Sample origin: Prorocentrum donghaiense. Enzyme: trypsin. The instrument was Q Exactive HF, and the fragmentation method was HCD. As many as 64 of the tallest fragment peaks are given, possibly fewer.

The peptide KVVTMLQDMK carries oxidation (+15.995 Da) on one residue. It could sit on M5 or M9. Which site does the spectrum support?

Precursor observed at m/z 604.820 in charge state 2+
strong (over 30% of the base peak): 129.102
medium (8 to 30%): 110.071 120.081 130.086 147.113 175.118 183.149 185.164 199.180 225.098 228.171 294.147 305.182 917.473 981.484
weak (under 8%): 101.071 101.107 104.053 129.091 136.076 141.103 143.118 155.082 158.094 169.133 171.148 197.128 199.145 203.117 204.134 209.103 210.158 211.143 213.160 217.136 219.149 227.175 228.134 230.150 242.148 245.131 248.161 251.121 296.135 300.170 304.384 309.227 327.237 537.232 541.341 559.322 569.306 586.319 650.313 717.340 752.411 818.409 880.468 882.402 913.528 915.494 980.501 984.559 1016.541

The assignment to M9 agrees with y2 at 294.147, y5 at 650.313 and b8 at 915.494, while the assignment to M5 does not. The peptide is KVVTMLQDM[Oxidation]K; the site is M9.

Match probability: 0.99
Fragment assignments: y1-H2O = 129.10, y1 = 147.11, y8 = 981.48, y2 = 294.15, y8-CH4SO = 917.47, y1-NH3 = 130.09, b2 = 228.17, imm. Q = 101.07, y2-CH4SO = 230.15, b2-NH3 = 211.14, y7-CH4SO = 818.41, y7 = 882.40, imm. M = 104.05, a1 = 101.11, y5-CH4SO = 586.32, y9-CH4SO = 1016.54, y5 = 650.31, b3-H2O = 309.23, b8 = 915.49, y4 = 537.23, b2-H2O = 210.16, b5 = 559.32, b3 = 327.24